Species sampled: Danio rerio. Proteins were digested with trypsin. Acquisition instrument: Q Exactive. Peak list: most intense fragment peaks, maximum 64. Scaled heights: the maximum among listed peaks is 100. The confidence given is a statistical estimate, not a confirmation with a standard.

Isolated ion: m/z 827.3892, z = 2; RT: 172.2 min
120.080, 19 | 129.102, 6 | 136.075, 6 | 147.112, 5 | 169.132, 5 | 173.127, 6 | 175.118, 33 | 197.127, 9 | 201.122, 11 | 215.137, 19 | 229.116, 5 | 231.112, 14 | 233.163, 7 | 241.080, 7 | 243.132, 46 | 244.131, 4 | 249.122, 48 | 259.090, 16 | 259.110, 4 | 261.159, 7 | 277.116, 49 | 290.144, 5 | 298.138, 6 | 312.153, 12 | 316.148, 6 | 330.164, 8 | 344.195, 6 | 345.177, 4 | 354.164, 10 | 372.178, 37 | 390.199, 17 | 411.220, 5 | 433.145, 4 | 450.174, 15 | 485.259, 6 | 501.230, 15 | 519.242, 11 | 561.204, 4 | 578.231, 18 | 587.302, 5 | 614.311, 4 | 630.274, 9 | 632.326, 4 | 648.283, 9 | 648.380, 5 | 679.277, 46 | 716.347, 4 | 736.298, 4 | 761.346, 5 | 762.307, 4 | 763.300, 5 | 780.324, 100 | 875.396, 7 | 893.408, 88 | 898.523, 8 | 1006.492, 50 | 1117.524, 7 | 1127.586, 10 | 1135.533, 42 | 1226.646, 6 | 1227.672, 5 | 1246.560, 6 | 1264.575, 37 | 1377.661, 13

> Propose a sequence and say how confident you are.
EFLEELLTTQC[Carbamidomethyl]DR
Certainty: high, 90%

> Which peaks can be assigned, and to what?
120.08 Imm-F; 175.12 y1; 197.13 internal LT-H2O; 215.14 internal LT; 233.16 internal FL-CO; 241.08 internal EE-H2O; 243.13 internal LE; 249.12 a2; 259.09 internal EE; 261.16 internal FL; 277.12 b2; 290.14 y2; 390.20 b3; 433.15 y3-NH3; 450.17 y3; 485.26 internal LEEL; 501.23 b4-H2O; 519.24 b4; 561.20 y4-NH3; 578.23 y4; 630.27 b5-H2O; 648.28 b5; 679.28 y5; 763.30 y6-NH3; 780.32 y6; 875.40 y7-H2O; 893.41 y7; 1006.49 y8; 1117.52 y9-H2O; 1135.53 y9; 1246.56 y10-H2O; 1264.58 y10; 1377.66 y11